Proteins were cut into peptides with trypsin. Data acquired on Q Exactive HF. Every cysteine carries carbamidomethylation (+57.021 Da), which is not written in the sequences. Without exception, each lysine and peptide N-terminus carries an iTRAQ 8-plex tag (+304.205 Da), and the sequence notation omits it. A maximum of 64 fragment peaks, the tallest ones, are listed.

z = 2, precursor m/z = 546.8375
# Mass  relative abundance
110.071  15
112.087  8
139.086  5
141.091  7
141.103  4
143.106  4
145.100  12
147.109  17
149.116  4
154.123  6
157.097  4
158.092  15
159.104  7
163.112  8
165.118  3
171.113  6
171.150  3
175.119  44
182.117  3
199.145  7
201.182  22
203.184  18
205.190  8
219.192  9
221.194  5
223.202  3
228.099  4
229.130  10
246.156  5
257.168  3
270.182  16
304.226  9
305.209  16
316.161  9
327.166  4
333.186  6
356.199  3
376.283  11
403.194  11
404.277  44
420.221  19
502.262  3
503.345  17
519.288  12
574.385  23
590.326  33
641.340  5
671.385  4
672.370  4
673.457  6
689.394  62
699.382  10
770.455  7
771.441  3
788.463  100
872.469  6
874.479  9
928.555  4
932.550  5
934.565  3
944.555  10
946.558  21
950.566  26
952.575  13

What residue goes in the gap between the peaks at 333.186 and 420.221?
Difference 87.035, in line with serine (S) (residue mass 87.032).

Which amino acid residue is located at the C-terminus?
Arginine, R.

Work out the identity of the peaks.
175.119 → y1
246.156 → y2
333.186 → y3
420.221 → y4
519.288 → y5
590.326 → y6
689.394 → y7
404.277 → b1
503.345 → b2
574.385 → b3
673.457 → b4
158.092 → y1-NH3
229.130 → y2-NH3
316.161 → y3-NH3
403.194 → y4-NH3
502.262 → y5-NH3
671.385 → y7-H2O
672.370 → y7-NH3
376.283 → a1
171.113 → int. VA
270.182 → int. VAV
112.087 → immonium R-NH3

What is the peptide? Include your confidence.
VVAVSSAR
Probability: 0.99
Also possible: none

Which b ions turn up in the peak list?
b1, b2, b3 and b4.

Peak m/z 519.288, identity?
The peak at m/z 519.288 is assigned to y5, which represents the last 5 residues (VSSAR), charge 1+.